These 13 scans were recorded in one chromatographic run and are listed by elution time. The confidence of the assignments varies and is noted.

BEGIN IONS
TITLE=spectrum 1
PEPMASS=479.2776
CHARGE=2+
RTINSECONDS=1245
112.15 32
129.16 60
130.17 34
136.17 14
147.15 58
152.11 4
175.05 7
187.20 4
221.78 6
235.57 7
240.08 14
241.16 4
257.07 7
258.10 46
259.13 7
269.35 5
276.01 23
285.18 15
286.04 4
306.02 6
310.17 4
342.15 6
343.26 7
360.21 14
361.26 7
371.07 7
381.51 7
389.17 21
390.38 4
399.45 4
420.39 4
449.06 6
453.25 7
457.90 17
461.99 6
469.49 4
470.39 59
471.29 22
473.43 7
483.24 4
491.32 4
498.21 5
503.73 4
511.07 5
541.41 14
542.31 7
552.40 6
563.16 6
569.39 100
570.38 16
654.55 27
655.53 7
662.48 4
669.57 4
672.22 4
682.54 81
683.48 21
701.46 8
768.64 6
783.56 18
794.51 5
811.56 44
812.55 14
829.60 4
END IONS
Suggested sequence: (+43.01)-GRNVVIEK - fairly confident
Precursor mass error: +0.3 ppm | Residues the ladder does not order: G1-R2, N3-V5
Assignments: {"y1-H2O": 129.16, "y1": 147.15, "b2-NH3": 240.08, "b2": 257.07, "y2": 276.01, "b5^2+ or y5-H2O^2+": 285.18, "a3": 343.26, "y3": 389.17, "b4-NH3": 453.25, "a5": 541.41, "b5-NH3": 552.40, "b5": 569.39, "b5 13C": 570.38, "a6": 654.55, "b6": 682.54, "b6 13C": 683.48, "y6": 701.46, "a7": 783.56, "b7-NH3": 794.51, "b7": 811.56, "b7 13C": 812.55}

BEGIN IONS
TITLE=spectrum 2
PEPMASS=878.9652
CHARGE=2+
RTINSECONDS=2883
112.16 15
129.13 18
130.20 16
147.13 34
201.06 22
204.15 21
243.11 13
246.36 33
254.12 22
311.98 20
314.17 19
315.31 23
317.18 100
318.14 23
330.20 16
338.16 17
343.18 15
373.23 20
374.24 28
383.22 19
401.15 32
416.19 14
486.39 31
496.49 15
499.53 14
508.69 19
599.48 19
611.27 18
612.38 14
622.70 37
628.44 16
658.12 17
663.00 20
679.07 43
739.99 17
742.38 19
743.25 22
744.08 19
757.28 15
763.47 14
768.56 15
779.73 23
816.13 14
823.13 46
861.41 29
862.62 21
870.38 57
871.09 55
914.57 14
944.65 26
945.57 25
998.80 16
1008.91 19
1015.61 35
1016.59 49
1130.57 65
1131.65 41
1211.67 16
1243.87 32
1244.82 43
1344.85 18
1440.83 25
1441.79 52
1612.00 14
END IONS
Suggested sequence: LSAELLDAANNRGN(+0.98)AVK - fairly confident / LSAELLDAANN(+0.98)RGNAVK - doubtful / LSAELLDAAN(+0.98)NRGNAVK - doubtful
Precursor mass error: +2.5 ppm | Residues the ladder does not order: L1-S2, A3-E4, A9-N14
Assignments (best match): {"y1-H2O": 129.13, "y1": 147.13, "b2": 201.06, "y2": 246.36, "b3-H2O": 254.12, "y3": 317.18, "a4": 373.23, "b4-H2O": 383.22, "b4": 401.15, "a5": 486.39, "b5-H2O": 496.49, "y10^2+": 508.69, "a6": 599.48, "y12^2+": 622.70, "y6-NH3": 628.44, "y13^2+": 679.07, "b7": 742.38, "precursor-H2O^2+": 870.38, "y9": 944.65, "y10": 1015.61, "y11": 1130.57, "y11 13C": 1131.65, "y12": 1243.87, "b14": 1440.83}

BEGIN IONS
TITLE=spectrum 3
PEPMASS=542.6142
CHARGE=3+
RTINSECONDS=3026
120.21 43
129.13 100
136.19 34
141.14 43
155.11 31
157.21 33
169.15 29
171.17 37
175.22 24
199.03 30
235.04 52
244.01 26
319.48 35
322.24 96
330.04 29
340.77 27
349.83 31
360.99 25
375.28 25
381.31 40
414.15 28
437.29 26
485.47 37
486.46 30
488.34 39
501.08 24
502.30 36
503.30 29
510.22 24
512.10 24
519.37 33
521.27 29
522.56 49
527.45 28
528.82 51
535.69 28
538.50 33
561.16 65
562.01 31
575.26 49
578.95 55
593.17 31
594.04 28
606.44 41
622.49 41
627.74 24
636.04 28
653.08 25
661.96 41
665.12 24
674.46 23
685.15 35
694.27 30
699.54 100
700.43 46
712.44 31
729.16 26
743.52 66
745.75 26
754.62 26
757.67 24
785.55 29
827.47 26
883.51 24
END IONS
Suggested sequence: (+43.01)-AIKDNDVKYVDFR - leaning
Assignments: {"immonium F": 120.21, "immonium Y": 136.19, "y1-H2O": 157.21, "y1": 175.22, "y2": 322.24, "y6^2+": 414.15, "y3": 437.29, "y8^2+": 521.27, "y10^2+": 636.04, "b11^2+": 653.08, "y5": 699.54, "y6": 827.47}

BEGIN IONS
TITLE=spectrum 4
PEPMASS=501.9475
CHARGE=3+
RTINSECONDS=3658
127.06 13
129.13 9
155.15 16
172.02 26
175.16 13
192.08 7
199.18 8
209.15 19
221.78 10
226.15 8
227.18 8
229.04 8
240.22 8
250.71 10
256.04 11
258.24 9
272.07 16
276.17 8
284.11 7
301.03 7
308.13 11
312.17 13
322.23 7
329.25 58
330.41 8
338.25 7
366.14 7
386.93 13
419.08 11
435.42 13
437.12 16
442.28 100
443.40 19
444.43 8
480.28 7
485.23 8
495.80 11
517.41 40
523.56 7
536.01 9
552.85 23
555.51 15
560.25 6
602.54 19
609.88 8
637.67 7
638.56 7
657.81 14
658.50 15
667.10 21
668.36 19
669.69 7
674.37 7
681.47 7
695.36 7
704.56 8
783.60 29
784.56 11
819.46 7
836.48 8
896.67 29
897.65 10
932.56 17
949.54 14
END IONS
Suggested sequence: GNEVAHIDLIIGPR - confident
Precursor mass error: +0.1 ppm | Specificity: one end was not made by the enzyme | Residues the ladder does not order: G1-N2
Assignments: {"b2-NH3": 155.15, "b2": 172.02, "y1": 175.16, "y4^2+": 221.78, "y2": 272.07, "b3-NH3": 284.11, "b3": 301.03, "y3-NH3": 312.17, "y3": 329.25, "b8^2+": 419.08, "y4": 442.28, "y4 13C": 443.40, "y9^2+": 517.41, "y10^2+": 552.85, "y5": 555.51, "y11^2+": 602.54, "y12^2+": 667.10, "y6": 668.36, "y7": 783.60, "y7 13C": 784.56, "b8-NH3": 819.46, "b8": 836.48, "y8": 896.67, "y8 13C": 897.65, "b9": 949.54}

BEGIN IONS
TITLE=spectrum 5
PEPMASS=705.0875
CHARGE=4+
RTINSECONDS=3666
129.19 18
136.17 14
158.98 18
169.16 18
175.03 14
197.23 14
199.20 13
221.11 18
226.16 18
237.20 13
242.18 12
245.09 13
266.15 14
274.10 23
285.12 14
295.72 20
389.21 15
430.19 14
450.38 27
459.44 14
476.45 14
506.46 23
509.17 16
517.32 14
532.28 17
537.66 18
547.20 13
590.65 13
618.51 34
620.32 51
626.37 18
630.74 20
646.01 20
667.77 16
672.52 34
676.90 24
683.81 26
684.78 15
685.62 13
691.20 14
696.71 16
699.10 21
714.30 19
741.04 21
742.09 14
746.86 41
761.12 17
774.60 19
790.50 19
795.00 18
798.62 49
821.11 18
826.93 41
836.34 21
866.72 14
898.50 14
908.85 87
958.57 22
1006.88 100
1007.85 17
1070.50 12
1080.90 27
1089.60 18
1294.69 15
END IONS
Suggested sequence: unassigned

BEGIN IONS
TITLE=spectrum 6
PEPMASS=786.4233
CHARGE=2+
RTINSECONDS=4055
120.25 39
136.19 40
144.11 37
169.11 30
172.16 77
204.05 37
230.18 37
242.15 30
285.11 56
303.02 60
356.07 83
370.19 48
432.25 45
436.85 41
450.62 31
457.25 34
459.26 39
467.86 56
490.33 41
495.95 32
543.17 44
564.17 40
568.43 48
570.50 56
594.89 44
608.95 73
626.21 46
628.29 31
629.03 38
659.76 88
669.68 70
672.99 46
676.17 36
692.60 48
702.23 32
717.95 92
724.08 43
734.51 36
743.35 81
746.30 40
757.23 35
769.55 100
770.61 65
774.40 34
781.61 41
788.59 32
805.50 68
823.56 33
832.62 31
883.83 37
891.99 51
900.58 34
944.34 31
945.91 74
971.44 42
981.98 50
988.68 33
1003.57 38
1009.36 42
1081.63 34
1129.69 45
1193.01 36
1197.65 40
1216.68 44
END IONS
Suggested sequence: (+43.01)-QIASNAGVEGSIVVGK - fairly confident
Precursor mass error: +0.4 ppm | Residues the ladder does not order: N5-A6, G7-V8, E9-V13, G15-K16
Assignments: {"a1": 144.11, "b1": 172.16, "y2": 204.05, "b2": 285.11, "y3": 303.02, "b3": 356.07, "y13^2+": 608.95, "b6": 628.29, "y8": 788.59, "y10": 944.34, "y12": 1129.69, "y13": 1216.68}

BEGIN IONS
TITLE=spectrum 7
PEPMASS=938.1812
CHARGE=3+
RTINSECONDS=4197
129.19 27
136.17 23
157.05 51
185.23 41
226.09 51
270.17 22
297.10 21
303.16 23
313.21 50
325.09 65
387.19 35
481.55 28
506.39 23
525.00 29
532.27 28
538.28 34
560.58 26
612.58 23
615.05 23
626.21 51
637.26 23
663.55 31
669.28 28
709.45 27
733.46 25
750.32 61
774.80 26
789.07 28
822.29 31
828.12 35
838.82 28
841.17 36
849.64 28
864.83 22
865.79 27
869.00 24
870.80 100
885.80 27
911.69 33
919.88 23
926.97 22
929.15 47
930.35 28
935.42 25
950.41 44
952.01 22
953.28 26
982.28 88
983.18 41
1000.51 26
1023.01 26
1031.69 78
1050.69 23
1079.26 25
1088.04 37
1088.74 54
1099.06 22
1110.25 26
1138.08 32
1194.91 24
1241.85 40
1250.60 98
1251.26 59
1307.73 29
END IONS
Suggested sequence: AIQPQVLVSVTKPVSQSVTVSGEAAMGK with an M+1 precursor - fairly confident / AIQPQVLVSVTKPVSQ(+0.98)SVTVSGEAAMGK - doubtful
Residues the ladder does not order: A1-I2, P4-Q5, L7-V8, V10-V18, T19-V20, S21-K28
Assignments (best match): {"a2": 157.05, "b2": 185.23, "b3": 313.21, "b5": 538.28, "y19^3+": 626.21, "b6": 637.26, "b7-NH3": 733.46, "y8": 750.32, "y16^2+ or b15^2+": 774.80, "y17^2+ or b16^2+": 838.82, "b8": 849.64, "y10": 950.41, "b19^2+ or y20^2+": 982.28, "y21^2+ or b20^2+": 1031.69, "y22-H2O^2+": 1079.26, "y22^2+": 1088.04, "y23^2+": 1138.08, "y25^2+": 1250.60}

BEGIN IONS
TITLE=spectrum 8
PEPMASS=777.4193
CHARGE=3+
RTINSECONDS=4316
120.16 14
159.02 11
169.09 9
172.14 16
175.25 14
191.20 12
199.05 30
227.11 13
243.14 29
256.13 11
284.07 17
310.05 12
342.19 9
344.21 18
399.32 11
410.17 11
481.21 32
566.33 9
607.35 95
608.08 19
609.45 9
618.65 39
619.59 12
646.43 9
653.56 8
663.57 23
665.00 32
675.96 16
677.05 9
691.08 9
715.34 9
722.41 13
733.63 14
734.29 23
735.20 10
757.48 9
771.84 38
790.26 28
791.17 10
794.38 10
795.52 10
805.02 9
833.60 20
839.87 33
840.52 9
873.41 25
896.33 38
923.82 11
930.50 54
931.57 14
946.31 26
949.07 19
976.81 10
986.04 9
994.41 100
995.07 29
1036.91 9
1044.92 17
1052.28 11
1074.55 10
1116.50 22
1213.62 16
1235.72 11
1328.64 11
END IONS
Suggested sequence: (+43.01)-GAATPVLVIDDHPIVLQGC(+57.02)RR - leaning
Assignments: {"b2": 172.14, "y1": 175.25, "b3": 243.14, "b4": 344.21, "b12-H2O^2+": 608.08, "y10^2+": 618.65, "b7": 653.56, "y11^2+": 675.96, "y12^2+": 733.63, "y13^2+": 790.26, "y14^2+": 839.87, "y15^2+": 896.33, "y17^2+": 994.41, "y18^2+": 1044.92, "y10": 1235.72}

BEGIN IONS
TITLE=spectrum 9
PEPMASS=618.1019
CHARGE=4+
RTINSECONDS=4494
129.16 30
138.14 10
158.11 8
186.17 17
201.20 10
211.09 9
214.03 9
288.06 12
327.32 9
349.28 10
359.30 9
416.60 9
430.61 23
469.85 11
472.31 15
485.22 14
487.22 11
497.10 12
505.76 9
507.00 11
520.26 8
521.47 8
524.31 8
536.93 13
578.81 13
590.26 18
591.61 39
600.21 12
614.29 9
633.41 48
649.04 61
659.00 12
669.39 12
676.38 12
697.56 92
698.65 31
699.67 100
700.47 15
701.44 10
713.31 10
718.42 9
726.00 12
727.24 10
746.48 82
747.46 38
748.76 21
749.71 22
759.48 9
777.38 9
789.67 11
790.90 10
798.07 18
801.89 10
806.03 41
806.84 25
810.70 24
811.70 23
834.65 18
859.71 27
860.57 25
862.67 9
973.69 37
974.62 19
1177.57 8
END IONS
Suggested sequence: RVVYDLINVTN(+0.98)GDAKLPQALIR - fairly confident
Precursor mass error: +1.4 ppm | Residues the ladder does not order: R1-D5, G12-K15, P17-Q18, A19-R22
Assignments: {"a3": 327.32, "b7^2+": 430.61, "y4": 472.31, "b9^2+": 536.93, "y11^2+": 591.61, "b5": 633.41, "y12^2+": 649.04, "y6": 697.56, "y6 13C": 698.65, "y13^2+": 699.67, "b6": 746.48, "b6 13C": 747.46, "y15^2+": 806.03, "y7": 810.70, "b7": 859.71, "y16^2+": 862.67, "b8": 973.69, "b8 13C": 974.62}

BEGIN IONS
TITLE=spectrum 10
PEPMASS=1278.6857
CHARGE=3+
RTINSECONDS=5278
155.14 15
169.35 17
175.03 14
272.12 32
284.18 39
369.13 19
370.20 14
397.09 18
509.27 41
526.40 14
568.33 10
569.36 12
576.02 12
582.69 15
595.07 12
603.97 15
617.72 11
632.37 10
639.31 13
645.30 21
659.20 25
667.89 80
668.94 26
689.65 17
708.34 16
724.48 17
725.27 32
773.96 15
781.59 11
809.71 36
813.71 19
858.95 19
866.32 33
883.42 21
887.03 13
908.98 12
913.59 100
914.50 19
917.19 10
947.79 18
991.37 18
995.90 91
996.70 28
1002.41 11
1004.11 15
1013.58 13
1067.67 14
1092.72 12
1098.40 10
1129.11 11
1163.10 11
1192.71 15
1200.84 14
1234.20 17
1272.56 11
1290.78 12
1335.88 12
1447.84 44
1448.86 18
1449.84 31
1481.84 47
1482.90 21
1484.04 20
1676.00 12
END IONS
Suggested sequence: VRPQNTLPTANAALPADIPGAPADPLASTVPQMTAIPR with an M+1 precursor - fairly confident
Residues the ladder does not order: V1-L7, P8-N11, P15-D17, P19-D24, P25-A27, S28-V30, P31-I36
Assignments: {"y1": 175.03, "y2": 272.12, "b12^2+": 632.37, "b13^2+": 667.89, "b14^2+": 724.48, "a7": 781.59, "b7": 809.71, "b17^2+": 866.32, "y8": 913.59, "y8 13C": 914.50, "y20^2+": 995.90, "b11": 1192.71, "y11": 1200.84, "precursor-H2O^3+": 1272.56, "b14": 1447.84, "b14 13C": 1448.86, "y14": 1481.84, "y14 13C": 1482.90}

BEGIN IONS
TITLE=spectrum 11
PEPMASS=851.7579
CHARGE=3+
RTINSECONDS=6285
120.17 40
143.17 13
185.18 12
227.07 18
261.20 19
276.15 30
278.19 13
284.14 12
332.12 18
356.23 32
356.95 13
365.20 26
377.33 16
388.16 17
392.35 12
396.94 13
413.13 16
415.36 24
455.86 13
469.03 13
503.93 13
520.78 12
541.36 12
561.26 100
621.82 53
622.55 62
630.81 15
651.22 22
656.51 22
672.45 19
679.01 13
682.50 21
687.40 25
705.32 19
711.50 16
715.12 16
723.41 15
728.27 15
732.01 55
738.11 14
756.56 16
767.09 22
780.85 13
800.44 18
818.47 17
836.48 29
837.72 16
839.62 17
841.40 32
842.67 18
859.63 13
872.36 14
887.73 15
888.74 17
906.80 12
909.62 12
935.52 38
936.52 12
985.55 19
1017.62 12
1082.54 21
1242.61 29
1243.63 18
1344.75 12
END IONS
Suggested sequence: N(+0.98)GSQSTFIVFQTPEEGVGIPVSMK - fairly confident
Precursor mass error: +2.0 ppm | Residues the ladder does not order: N1-Q4, S5-F7, P13-I19, P20-V21, M23-K24
Assignments: {"immonium F": 120.17, "y2": 278.19, "y3": 365.20, "b4": 388.16, "y5": 561.26, "y12^2+": 621.82, "b12^2+": 656.51, "y13^2+": 672.45, "b7-H2O or b13^2+": 705.32, "b7": 723.41, "b8-H2O": 818.47, "b8": 836.48, "y16^2+": 859.63, "b9": 935.52, "b9 13C": 936.52, "b10": 1082.54, "y12": 1242.61, "y12 13C": 1243.63}

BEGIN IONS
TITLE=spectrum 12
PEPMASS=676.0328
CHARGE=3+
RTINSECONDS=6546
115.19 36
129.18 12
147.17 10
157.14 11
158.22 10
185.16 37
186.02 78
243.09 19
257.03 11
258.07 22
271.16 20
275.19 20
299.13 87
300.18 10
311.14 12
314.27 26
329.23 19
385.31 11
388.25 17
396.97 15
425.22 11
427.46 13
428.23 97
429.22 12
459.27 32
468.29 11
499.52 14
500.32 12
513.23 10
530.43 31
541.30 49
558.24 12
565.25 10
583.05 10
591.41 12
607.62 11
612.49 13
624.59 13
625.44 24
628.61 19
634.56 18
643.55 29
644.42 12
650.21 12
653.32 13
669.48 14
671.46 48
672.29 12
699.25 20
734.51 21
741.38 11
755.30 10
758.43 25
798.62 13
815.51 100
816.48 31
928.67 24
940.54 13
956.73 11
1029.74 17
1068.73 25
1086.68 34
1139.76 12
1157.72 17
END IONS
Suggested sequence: (+43.01)-AALELAEQAGTLGDLAALQK - fairly confident
Precursor mass error: +1.2 ppm | Residues the ladder does not order: D14-L15
Assignments: {"b1": 115.19, "y1": 147.17, "b2": 186.02, "a3": 271.16, "y2": 275.19, "b3": 299.13, "y3": 388.25, "b4": 428.23, "b4 13C": 429.22, "y4": 459.27, "b10^2+": 499.52, "y5": 530.43, "b5": 541.30, "b6": 612.49, "y6-H2O": 625.44, "y13^2+ or y6": 643.55, "y15-H2O^2+": 734.51, "b7": 741.38, "y7": 758.43, "y8": 815.51, "y8 13C": 816.48, "y9": 928.67, "b9": 940.54, "y19^2+": 956.73, "y10": 1029.74, "y11": 1086.68, "y12": 1157.72}

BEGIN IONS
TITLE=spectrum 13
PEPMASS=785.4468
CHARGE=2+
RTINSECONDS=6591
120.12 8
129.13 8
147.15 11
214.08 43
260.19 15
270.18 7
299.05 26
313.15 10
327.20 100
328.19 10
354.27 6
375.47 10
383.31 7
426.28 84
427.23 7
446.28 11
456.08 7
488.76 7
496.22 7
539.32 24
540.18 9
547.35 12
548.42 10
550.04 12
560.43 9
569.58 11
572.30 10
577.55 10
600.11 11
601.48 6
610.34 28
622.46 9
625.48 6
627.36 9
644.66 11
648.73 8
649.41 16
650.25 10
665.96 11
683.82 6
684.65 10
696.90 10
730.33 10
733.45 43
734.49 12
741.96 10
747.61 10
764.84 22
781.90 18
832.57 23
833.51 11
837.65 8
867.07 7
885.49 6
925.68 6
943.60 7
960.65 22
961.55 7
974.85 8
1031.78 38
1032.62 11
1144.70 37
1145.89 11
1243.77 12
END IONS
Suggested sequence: (+43.01)-LGLVLAQVGETADIK - fairly confident
Precursor mass error: +1.1 ppm | Residues the ladder does not order: L1-G2, G9-E10
Assignments: {"y1": 147.15, "b2": 214.08, "y2": 260.19, "a3": 299.05, "b3": 327.20, "y3": 375.47, "b4": 426.28, "b4 13C": 427.23, "y4": 446.28, "b5": 539.32, "b5 13C": 540.18, "y5": 547.35, "b6": 610.34, "y12^2+": 622.46, "y7": 733.45, "y7 13C": 734.49, "y8": 832.57, "y8 13C": 833.51, "b8": 837.65, "y9-NH3": 943.60, "y9": 960.65, "y9 13C": 961.55, "y10": 1031.78, "y10 13C": 1032.62, "y11": 1144.70, "y11 13C": 1145.89, "y12": 1243.77}

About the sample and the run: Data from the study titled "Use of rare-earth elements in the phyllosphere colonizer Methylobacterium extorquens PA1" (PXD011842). The material is from Methylorubrum extorquens PA1. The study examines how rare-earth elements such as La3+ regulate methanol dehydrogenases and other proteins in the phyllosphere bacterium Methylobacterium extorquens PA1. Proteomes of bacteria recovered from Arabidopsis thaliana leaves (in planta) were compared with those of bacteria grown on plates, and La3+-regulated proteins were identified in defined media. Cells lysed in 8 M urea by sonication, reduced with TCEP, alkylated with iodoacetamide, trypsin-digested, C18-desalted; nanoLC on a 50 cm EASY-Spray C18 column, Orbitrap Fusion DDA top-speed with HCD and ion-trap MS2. Conditions of this sample: strain: PA1; material: bacterial cells. The digestion used trypsin. Instrument: Orbitrap Fusion, HCD. The fragment scans are low resolution (about ±0.5 m/z).